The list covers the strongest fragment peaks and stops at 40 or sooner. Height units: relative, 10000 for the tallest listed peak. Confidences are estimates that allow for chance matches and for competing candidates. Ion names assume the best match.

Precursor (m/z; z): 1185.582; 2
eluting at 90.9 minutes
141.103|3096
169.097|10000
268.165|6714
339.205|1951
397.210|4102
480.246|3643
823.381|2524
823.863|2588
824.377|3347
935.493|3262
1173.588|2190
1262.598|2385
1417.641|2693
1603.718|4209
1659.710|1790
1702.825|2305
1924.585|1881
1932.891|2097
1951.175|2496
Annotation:
935.49: y8
1173.59: y10
1603.72: y14
1702.83: y15
1932.89: y17
268.17: b3
339.21: b4
1417.64: b14-H2O
141.10: internal-AP-CO
169.10: internal-AP
397.21: internal-PAVE
Peptide: VAPAVETVADDETHGSTW[Oxidation]ISLR
Conf.: long shot
Runners-up: none
Observed mass: 2369.149 Da

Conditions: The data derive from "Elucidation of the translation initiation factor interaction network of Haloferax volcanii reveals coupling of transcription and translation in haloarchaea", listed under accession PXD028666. The biological material was derived from Haloferax volcanii. Recorded for this sample: material: cytoplasmic extract, nickel affinity eluate; extract: His6-tag co-affinity isolation, tryptic digest. Digested with trypsin. Fragmentation: HCD; instrument: LTQ Orbitrap Velos.